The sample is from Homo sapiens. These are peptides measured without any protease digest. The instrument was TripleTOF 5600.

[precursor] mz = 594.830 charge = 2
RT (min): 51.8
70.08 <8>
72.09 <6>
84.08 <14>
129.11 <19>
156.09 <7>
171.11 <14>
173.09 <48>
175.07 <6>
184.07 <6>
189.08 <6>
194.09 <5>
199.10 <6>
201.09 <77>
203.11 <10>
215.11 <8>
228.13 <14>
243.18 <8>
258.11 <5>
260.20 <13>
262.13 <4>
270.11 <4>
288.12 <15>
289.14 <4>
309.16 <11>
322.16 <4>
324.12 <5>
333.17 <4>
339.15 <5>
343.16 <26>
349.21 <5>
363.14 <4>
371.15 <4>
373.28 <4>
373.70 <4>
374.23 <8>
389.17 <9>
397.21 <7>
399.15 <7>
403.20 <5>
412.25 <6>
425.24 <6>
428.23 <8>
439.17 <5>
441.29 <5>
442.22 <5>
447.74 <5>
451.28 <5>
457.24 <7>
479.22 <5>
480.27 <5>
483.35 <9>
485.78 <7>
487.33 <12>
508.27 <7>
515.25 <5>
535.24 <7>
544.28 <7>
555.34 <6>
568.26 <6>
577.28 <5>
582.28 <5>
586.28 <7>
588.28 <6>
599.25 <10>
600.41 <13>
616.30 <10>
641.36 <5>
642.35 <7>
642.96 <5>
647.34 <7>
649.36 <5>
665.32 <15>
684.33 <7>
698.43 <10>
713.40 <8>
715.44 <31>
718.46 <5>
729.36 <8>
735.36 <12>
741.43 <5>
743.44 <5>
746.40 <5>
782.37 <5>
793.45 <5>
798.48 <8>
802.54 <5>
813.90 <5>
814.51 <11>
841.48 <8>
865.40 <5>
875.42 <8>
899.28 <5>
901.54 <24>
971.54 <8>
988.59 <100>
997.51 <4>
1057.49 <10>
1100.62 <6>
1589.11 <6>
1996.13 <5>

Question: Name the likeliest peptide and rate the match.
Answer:
* AESSVDLNLKL 99%

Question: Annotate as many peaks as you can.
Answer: 988.59: y9 | 201.09: b2 | 173.09: a2 | 715.44: y6 | 901.54: y8 | 288.12: b3 | 84.08: imm K-NH3 | 600.41: y5 | 260.20: y2 | 487.33: y4 | 814.51: y7 | 698.43: y6-NH3 | 389.17: SSVD internal | 243.18: y2-NH3 | 971.54: y9-NH3 | 485.78: y9-H2O^2 | 684.33: b7-H2O | 349.21: y6-H2O^2 | 451.28: y8^2 | 373.28: y3 | 270.11: b3-H2O

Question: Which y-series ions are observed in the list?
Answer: y2, y3, y4, y5, y6, y7, y8 and y9.

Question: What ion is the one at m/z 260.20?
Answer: The peak at m/z 260.20 comes from y2, that is, the last 2 residues (KL), charge 1+.

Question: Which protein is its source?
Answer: Ubiquitin-like modifier-activating enzyme ATG7 (ATG7, O95352), residues 329 to 339.